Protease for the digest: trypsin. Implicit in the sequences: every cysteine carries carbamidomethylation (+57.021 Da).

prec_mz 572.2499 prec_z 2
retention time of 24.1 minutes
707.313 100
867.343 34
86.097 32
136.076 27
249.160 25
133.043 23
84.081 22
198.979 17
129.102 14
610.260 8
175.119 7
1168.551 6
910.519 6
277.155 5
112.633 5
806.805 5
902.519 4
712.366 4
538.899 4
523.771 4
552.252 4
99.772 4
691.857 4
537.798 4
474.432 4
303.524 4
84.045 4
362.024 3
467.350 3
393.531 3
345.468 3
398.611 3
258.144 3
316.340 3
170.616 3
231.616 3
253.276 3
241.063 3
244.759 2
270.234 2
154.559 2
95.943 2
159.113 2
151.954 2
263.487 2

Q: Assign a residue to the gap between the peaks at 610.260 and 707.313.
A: That is a gap of 97.053, so it matches proline (P) (residue mass 97.053).

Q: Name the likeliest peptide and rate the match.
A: IYCPSSTCR
Probability: 0.99
Alternatives: none

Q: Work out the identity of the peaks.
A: {"86.097": "imm L/I", "133.043": "imm C(cam)", "136.076": "imm Y", "175.119": "y1", "249.160": "a2", "277.155": "b2", "610.260": "y5", "707.313": "y6", "867.343": "y7"}

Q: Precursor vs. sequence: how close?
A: Compared with the calculated m/z (572.2497), the error amounts to +0.3 ppm.